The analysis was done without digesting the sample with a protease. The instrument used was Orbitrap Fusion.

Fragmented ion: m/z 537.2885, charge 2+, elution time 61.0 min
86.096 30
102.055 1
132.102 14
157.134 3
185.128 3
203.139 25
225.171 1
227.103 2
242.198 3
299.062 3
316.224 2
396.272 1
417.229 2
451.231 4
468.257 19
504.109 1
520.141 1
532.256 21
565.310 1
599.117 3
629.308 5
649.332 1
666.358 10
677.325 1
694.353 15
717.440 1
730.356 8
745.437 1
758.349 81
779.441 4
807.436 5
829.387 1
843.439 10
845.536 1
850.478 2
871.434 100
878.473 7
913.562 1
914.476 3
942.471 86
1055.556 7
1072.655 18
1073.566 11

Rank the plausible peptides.
RIM[+15.9949]DPEIAL
Estimated confidence: confident, 99%

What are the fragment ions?
86.096 (imm L/I); 102.055 (imm E); 132.102 (y1); 185.128 (y2-18); 203.139 (y2); 227.103 (int PE); 242.198 (a2); 316.224 (y3); 417.229 (b3); 468.257 (b4-64); 532.256 (b4); 565.310 (b5-64); 629.308 (b5); 694.353 (b6-64); 730.356 (a6); 758.349 (b6); 807.436 (b7-64); 843.439 (a7); 871.434 (b7); 878.473 (b8-64); 914.476 (a8); 942.471 (b8); 1073.566 (prec)

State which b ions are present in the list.
b3, b4, b5, b6, b7 and b8.